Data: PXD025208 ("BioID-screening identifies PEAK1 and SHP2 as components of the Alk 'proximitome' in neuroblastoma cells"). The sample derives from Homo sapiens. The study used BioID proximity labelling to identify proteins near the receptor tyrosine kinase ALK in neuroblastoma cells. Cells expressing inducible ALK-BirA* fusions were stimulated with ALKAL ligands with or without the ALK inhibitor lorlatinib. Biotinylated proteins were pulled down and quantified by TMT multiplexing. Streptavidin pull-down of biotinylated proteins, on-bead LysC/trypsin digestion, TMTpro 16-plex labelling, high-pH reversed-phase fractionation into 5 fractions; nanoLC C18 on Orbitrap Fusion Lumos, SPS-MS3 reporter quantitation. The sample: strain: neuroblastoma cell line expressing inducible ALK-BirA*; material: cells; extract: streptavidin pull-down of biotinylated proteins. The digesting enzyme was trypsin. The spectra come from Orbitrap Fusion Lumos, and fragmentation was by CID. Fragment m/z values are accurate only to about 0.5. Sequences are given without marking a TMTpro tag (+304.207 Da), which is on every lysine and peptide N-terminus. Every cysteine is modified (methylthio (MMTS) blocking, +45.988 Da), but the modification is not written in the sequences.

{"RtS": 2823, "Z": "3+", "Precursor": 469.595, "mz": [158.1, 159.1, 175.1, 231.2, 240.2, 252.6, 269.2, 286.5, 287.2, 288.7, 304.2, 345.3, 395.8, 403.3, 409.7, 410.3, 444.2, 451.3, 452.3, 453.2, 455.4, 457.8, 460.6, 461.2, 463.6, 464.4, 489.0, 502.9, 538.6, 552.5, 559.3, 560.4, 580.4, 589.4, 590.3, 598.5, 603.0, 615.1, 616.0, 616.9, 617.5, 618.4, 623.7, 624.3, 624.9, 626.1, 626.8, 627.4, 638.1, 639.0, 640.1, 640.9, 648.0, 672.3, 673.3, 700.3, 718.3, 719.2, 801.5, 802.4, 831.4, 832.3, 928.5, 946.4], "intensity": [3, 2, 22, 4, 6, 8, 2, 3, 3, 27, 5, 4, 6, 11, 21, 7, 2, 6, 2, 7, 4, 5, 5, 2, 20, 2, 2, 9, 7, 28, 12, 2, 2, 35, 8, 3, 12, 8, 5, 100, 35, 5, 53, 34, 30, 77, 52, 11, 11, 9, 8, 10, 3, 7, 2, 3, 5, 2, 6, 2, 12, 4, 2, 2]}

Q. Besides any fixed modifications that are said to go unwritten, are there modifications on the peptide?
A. No, nothing to report.

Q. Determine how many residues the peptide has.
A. 8 amino acid residues.

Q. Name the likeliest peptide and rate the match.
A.
- RDLEWVER (very strong, 99%)

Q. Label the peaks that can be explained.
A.
158.1,y(1)-NH3
175.1,y(1)
231.2,b(1)++
288.7,b(2)++
304.2,y(2)
345.3,b(3)++
403.3,y(3)
409.7,b(4)++
463.6,p-H2O+++
502.9,b(5)++
552.5,b(6)++
559.3,b(2)-NH3
560.4,b(2)-NH3 isotope
589.4,y(4)
590.3,y(4) isotope
616.9,b(7)++
718.3,y(5)
719.2,y(5) isotope
831.4,y(6)
832.3,y(6) isotope
946.4,y(7)

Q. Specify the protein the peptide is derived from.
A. Probable rRNA-processing protein EBP2 (EBNA1BP2, Q99848), residues 62 to 69.

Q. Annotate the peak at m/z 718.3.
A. The peak at m/z 718.3 is assigned to y(5), which represents the last 5 residues (EWVER), charge 1+.

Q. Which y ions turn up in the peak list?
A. y1, y2, y3, y4, y5, y6 and y7.